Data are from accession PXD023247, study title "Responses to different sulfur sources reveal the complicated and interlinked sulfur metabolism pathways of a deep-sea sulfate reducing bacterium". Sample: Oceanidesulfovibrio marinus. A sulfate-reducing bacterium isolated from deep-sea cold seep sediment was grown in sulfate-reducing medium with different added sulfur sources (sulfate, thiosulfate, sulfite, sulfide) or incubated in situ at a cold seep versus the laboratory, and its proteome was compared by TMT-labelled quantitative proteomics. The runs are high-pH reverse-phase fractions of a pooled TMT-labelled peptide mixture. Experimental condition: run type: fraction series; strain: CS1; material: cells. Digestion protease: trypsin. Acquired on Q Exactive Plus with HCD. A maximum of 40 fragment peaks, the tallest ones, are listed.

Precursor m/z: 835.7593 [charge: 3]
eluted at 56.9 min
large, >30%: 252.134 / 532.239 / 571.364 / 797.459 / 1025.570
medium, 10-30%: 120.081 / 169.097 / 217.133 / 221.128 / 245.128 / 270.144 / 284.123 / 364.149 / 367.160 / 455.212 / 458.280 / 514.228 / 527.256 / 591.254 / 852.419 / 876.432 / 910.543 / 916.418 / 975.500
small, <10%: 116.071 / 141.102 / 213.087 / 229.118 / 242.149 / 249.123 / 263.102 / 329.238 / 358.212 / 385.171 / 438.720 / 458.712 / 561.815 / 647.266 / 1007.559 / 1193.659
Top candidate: (+229.16)-LAAEM(+15.99)DVPFLGSIPIDPDM(+15.99)GR (weak, 60%)
Precursor neutral mass: 2504.256 Da
Matched peaks: Imm-F at 120.081, y8²⁺ at 458.712, y5-CH4SO at 527.256, y5 at 591.254, y8-CH4SO at 852.419, b6 at 876.432, y8 at 916.418, b7 at 975.500